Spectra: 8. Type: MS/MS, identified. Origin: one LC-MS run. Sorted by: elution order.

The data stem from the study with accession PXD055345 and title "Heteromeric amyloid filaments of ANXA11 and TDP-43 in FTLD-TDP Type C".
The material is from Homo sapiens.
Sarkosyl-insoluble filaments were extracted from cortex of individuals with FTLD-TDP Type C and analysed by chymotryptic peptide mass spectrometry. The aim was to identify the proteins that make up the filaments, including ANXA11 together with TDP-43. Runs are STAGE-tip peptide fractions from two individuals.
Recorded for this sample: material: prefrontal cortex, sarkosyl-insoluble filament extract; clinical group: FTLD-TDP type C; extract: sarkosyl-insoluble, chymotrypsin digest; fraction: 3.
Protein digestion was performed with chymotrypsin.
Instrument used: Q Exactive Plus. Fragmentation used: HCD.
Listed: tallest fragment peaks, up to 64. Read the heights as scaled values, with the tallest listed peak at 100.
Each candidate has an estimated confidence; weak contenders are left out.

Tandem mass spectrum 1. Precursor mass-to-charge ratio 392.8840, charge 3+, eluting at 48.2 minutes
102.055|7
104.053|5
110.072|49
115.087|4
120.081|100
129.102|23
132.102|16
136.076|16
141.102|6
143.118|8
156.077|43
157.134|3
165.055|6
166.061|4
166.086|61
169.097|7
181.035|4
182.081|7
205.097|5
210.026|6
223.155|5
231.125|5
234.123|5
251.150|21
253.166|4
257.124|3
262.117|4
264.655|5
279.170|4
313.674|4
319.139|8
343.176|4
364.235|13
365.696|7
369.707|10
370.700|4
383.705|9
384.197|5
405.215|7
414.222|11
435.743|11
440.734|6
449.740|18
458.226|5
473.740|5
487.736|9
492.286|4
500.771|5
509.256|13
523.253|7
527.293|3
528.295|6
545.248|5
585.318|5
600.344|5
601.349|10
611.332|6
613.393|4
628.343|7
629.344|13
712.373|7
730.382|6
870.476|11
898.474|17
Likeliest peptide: KDRAATSPALF (90%)
Precursor mass error: +0.3 ppm; Precursor neutral mass: 1175.630 Da
Interpreted peaks: 166.086 = y1+, 279.170 = y2+, 730.382 = b7+, 365.696 = b7++, 414.222 = b8++, 898.474 = b9+, 449.740 = b9++, 712.373 = b7-H2O+, 405.215 = b8-H2O++, 440.734 = b9-H2O++, 870.476 = a9+, 120.081 = imm(F)

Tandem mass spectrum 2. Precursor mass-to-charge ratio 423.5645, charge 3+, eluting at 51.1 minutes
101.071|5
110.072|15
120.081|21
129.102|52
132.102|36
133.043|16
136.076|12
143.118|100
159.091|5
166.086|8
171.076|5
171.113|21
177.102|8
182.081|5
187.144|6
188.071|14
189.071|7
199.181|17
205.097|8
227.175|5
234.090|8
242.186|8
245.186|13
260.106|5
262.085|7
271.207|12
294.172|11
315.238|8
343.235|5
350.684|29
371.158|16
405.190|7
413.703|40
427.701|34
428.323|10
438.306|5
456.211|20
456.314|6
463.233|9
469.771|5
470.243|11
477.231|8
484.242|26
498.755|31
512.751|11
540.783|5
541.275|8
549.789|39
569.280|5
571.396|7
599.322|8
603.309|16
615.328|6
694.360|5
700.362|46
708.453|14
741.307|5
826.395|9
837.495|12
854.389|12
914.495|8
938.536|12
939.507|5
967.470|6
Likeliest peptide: AVC[Carbamidomethyl]TEHRGILL (99%)
Precursor mass error: +0.8 ppm; Precursor neutral mass: 1267.672 Da
Interpreted peaks: 132.102 = y1+, 245.186 = y2+, 571.396 = y5+, 708.453 = y6+, 837.495 = y7+, 938.536 = y8+, 469.771 = y8++, 549.789 = y9++, 599.322 = y10++, 171.113 = b2+, 854.389 = b7+, 427.701 = b7++, 456.211 = b8++, 512.751 = b9++, 227.175 = y2-H2O+, 540.783 = y9-H2O++, 541.275 = y9-NH3++, 143.118 = a2+, 826.395 = a7+, 110.072 = imm(H), 133.043 = imm(C(cam))

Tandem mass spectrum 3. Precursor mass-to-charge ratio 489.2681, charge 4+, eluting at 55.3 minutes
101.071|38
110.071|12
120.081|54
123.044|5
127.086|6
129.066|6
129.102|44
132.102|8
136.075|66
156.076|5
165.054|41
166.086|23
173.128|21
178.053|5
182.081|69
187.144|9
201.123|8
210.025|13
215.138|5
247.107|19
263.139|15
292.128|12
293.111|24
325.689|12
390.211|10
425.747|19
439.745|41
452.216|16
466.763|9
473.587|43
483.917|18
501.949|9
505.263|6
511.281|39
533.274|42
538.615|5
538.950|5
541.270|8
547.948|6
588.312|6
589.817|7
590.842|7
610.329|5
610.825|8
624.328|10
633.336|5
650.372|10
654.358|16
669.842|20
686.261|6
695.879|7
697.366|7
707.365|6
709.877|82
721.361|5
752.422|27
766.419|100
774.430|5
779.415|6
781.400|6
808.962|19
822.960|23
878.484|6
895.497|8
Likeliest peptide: HRKIDEVPSRAELIQY (90%)
Precursor mass error: +0.0 ppm; Precursor neutral mass: 1953.043 Da
Interpreted peaks: 182.081 = y1+, 650.372 = b5+, 325.689 = b5++, 779.415 = b6+, 390.211 = b6++, 878.484 = b7+, 439.745 = b7++, 709.877 = b12++, 473.587 = b12+++, 766.419 = b13++, 511.281 = b13+++, 822.960 = b14++, 292.128 = y2-H2O+, 293.111 = y2-NH3+, 541.270 = int PSRAE, 654.358 = int PSRAEL, 101.071 = imm(Q), 110.071 = imm(H), 136.075 = imm(Y)

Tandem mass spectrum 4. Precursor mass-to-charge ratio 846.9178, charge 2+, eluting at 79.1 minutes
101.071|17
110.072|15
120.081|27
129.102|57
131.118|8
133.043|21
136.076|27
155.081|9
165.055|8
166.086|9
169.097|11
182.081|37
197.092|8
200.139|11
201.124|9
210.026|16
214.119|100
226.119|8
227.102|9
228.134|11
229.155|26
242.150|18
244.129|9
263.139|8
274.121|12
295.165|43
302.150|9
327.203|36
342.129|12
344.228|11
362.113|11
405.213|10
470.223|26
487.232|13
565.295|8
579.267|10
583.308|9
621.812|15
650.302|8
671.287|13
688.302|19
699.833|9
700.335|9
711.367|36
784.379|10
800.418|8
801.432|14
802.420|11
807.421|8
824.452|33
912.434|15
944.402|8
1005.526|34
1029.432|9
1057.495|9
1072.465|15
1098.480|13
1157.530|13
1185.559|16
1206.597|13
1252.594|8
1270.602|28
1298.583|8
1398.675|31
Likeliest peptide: VNLC[Carbamidomethyl]SNPEDKLQIY (99%)
Precursor mass error: +1.3 ppm; Precursor neutral mass: 1691.821 Da
Interpreted peaks: 182.081 = y1+, 295.165 = y2+, 1005.526 = y8+, 1206.597 = y10+, 214.119 = b2+, 327.203 = b3+, 487.232 = b4+, 688.302 = b6+, 1029.432 = b9+, 1157.530 = b10+, 579.267 = b10++, 1270.602 = b11+, 1398.675 = b12+, 699.833 = b12++, 405.213 = y3-H2O+, 197.092 = b2-NH3+, 671.287 = b6-NH3+, 1252.594 = b11-H2O+, 200.139 = int NL-CO, 227.102 = int PE, 228.134 = int NL, 242.150 = int LQ, 244.129 = int DK, 274.121 = int LC[Carbamidomethyl], 342.129 = int PED, 362.113 = int C[Carbamidomethyl]SN, 470.223 = int PEDK, 583.308 = int PEDKL, 711.367 = int PEDKLQ, 101.071 = imm(Q), 133.043 = imm(C(cam)), 136.076 = imm(Y), 700.335 = b12++ isotope

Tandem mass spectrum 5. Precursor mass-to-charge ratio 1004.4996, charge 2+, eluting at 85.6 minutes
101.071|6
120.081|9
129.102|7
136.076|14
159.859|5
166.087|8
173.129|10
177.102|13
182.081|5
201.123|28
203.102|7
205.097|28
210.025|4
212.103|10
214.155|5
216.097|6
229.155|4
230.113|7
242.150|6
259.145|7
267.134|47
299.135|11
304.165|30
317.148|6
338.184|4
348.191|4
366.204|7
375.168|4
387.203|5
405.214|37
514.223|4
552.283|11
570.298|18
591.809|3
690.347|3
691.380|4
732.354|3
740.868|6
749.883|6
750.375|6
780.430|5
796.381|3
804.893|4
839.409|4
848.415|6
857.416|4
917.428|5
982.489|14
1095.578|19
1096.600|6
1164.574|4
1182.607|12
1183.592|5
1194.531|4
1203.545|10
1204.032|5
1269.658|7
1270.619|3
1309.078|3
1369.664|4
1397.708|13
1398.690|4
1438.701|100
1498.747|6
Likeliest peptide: DGIQRPLSDISSQTQSIY (99%)
Precursor mass error: -3.1 ppm; Precursor neutral mass: 2006.985 Da
Interpreted peaks: 182.081 = y1+, 1438.701 = y13+, 570.298 = b5+, 780.430 = b7+, 982.489 = b9+, 1095.578 = b10+, 1182.607 = b11+, 591.809 = b11++, 1269.658 = b12+, 1397.708 = b13+, 1498.747 = b14+, 749.883 = b14++, 857.416 = b16++, 552.283 = b5-H2O+, 690.347 = b13-H2O++, 740.868 = b14-H2O++, 804.893 = b15-H2O++, 848.415 = b16-H2O++, 299.135 = int SQT-H2O, 317.148 = int SQT, 101.071 = imm(Q), 136.076 = imm(Y)

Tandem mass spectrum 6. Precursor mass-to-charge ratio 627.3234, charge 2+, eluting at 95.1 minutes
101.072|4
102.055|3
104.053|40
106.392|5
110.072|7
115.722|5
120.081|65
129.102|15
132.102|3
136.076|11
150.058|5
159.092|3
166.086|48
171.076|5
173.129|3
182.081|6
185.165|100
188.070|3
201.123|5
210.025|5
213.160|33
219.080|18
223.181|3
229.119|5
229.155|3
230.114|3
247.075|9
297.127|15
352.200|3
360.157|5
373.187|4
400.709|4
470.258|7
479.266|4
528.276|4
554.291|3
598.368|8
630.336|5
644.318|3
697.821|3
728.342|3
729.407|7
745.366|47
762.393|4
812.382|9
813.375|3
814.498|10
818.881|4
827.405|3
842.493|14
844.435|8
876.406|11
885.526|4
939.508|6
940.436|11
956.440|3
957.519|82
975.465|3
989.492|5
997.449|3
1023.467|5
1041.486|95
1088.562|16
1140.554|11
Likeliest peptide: LVTQRMLDMF (99%)
Precursor mass error: +1.2 ppm; Precursor neutral mass: 1252.632 Da
Interpreted peaks: 166.086 = y1+, 297.127 = y2+, 812.382 = y6+, 940.436 = y7+, 1041.486 = y8+, 1140.554 = y9+, 213.160 = b2+, 598.368 = b5+, 729.407 = b6+, 842.493 = b7+, 957.519 = b8+, 479.266 = b8++, 1088.562 = b9+, 1023.467 = y8-H2O+, 939.508 = b8-H2O+, 470.258 = b8-H2O++, 185.165 = a2+, 814.498 = a7+, 173.129 = int VT-CO, 201.123 = int VT, 219.080 = int DM-CO, 229.119 = int LD, 230.114 = int TQ, 247.075 = int DM, 360.157 = int MLD, 101.072 = imm(Q), 104.053 = imm(M), 120.081 = imm(F)

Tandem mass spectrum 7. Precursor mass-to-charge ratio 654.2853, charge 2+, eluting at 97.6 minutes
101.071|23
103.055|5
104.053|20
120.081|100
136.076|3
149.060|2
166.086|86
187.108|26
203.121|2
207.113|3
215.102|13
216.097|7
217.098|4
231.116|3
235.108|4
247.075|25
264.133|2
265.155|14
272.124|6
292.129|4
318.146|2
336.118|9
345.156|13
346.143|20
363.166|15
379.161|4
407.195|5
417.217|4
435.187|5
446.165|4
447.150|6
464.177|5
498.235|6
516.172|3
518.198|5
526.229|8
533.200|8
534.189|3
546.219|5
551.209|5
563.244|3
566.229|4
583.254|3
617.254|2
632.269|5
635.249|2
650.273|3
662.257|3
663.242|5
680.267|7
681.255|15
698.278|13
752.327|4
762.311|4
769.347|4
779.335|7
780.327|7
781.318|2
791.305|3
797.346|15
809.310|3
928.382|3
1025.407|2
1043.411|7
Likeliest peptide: FSQYGDVMDVF (99%)
Precursor mass error: +1.6 ppm; Precursor neutral mass: 1306.556 Da
Interpreted peaks: 166.086 = y1+, 265.155 = y2+, 235.108 = b2+, 363.166 = b3+, 526.229 = b4+, 583.254 = b5+, 698.278 = b6+, 797.346 = b7+, 928.382 = b8+, 1043.411 = b9+, 217.098 = b2-H2O+, 345.156 = b3-H2O+, 346.143 = b3-NH3+, 566.229 = b5-NH3+, 680.267 = b6-H2O+, 681.255 = b6-NH3+, 779.335 = b7-H2O+, 780.327 = b7-NH3+, 1025.407 = b9-H2O+, 207.113 = a2+, 498.235 = a4+, 769.347 = a7+, 187.108 = int DV-CO, 203.121 = int VM-CO, 215.102 = int DV, 216.097 = int SQ, 231.116 = int VM, 247.075 = int MD, 264.133 = int QY-CO, 272.124 = int GDV, 292.129 = int QY, 336.118 = int YGD, 379.161 = int SQY, 435.187 = int YGDV, 464.177 = int QYGD, 101.071 = imm(Q), 104.053 = imm(M), 120.081 = imm(F), 136.076 = imm(Y)

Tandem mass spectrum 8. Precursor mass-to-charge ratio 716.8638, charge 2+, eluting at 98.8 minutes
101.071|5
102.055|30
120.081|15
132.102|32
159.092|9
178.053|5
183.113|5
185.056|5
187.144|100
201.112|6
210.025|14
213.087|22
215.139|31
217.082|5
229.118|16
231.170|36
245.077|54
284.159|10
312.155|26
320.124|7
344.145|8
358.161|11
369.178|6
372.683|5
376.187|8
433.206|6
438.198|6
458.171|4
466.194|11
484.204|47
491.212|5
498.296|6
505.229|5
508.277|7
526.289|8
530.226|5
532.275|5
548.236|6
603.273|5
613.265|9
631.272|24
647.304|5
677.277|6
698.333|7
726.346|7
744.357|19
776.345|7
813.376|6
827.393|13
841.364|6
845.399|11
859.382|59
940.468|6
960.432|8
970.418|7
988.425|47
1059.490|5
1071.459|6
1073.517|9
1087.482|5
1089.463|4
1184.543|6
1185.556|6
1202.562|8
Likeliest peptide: TLPDVGDFLDEVL (99%)
Precursor mass error: -0.2 ppm; Precursor neutral mass: 1431.713 Da
Interpreted peaks: 132.102 = y1+, 231.170 = y2+, 215.139 = b2+, 526.289 = b5+, 698.333 = b7+, 845.399 = b8+, 1073.517 = b10+, 1202.562 = b11+, 508.277 = b5-H2O+, 827.393 = b8-H2O+, 940.468 = b9-H2O+, 1184.543 = b11-H2O+, 187.144 = a2+, 498.296 = a5+, 312.155 = int PDV, 320.124 = int GDF, 344.145 = int DEV, 358.161 = int LDE, 369.178 = int PDVG, 376.187 = int DFL, 433.206 = int GDFL, 484.204 = int PDVGD, 491.212 = int DFLD, 505.229 = int FLDE, 631.272 = int PDVGDF, 102.055 = imm(E), 120.081 = imm(F), 1185.556 = b11-H2O+ isotope